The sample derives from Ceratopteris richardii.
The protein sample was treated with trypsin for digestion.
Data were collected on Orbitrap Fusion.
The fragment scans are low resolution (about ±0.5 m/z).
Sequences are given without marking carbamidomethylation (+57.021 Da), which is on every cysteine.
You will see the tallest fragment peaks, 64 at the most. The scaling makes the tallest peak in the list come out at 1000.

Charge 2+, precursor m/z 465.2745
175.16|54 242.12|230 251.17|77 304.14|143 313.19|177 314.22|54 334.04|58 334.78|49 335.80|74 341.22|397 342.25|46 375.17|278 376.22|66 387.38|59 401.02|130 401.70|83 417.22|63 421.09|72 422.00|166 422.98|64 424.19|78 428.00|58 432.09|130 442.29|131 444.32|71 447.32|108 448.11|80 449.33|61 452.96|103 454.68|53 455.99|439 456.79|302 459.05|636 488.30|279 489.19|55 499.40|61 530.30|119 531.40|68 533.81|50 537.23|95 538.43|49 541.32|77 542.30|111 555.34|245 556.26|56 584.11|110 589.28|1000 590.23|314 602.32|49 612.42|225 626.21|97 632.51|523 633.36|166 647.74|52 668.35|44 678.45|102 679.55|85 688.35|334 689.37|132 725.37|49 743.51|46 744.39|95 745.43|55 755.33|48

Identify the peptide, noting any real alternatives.
1. AGLVTLAER | 99%

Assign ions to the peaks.
175.16  y1+ +R
304.14  y2+ +E
375.17  y3+ +A
488.30  y4+ +L
589.28  y5+ +T
688.35  y6+ +V
242.12  b3+ +AGL
341.22  b4+ +V
442.29  b5+ +T
555.34  b6+ +L
755.33  b8+ +AE
424.19  b5-H2O+
537.23  b6-H2O+
313.19  a4+
455.99  precursor-H2O++
376.22  y3+ 13C
489.19  y4+ 13C
556.26  b6+ 13C
590.23  y5+ 13C
689.37  y6+ 13C

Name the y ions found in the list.
y1, y2, y3, y4, y5 and y6.

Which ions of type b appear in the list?
b3, b4, b5, b6 and b8.

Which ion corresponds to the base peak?
m/z 589.28 is due to y5+, that is, the last 5 residues (TLAER), charge 1+.

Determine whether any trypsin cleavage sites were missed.
No, none.